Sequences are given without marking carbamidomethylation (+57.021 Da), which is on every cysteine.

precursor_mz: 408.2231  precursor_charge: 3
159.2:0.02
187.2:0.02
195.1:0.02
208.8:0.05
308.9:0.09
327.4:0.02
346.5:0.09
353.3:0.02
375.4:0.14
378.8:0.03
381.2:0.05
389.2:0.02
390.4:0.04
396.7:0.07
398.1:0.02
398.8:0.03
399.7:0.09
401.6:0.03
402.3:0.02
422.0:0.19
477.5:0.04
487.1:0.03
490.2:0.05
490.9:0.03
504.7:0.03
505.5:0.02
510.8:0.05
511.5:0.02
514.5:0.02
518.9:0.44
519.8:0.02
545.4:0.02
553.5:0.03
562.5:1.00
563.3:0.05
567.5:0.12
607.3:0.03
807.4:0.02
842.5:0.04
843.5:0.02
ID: VSGHPEAEIKR
Match confidence: 0.99
Runners-up: none
PTMs: none
Theoretical neutral mass: 1221.6466 Da
Precursor mass error: +0.7 ppm
Intensity explained: 72%
Cleavages seen: 6 of 10
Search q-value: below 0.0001
Identified fragments: 159.2 a2 | 187.2 b2 | 208.8 y3^2+ | 308.9 y5^2+ | 346.5 y9^3+ | 375.4 y10^3+ | 381.2 b4 | 422.0 y7^2+ | 490.2 y8^2+ | 518.9 y9^2+ | 562.5 y10^2+ | 607.3 b6 | 807.4 b8 | 842.5 y7 | 843.5 y7 M+1

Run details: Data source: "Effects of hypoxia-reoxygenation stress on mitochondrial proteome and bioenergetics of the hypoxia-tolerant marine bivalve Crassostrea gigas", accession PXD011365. The sample was obtained from Magallana gigas. Sample conditions: material: gill mitochondria; extract: phosphoprotein-enriched mitochondrial proteins. Peptides were generated by digestion with trypsin. The fragment scans are low resolution (about ±0.5 m/z).